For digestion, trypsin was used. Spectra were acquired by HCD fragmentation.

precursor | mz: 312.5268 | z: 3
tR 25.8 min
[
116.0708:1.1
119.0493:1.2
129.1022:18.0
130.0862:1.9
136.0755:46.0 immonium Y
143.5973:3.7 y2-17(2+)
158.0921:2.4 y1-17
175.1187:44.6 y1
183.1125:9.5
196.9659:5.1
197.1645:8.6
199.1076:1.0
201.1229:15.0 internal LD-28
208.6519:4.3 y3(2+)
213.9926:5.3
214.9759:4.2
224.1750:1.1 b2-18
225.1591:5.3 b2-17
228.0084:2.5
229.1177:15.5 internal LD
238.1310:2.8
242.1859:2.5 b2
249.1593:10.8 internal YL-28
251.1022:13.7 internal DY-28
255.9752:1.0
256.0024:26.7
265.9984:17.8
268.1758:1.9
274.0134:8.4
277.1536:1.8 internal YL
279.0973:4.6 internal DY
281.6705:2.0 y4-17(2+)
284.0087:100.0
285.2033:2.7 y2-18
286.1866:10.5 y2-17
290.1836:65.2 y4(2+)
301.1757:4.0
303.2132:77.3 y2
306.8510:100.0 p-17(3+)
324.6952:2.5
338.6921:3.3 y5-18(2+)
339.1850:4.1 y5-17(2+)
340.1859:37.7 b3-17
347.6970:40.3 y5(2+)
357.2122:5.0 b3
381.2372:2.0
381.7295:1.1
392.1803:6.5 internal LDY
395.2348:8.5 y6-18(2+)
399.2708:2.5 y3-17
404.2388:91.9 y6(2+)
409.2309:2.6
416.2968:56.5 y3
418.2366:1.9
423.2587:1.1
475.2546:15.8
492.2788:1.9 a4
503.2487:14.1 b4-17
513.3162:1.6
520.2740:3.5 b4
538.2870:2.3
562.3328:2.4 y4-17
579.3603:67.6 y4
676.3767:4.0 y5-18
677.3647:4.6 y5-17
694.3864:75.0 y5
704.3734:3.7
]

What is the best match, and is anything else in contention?
KLDYLKR
Reliability: 0.99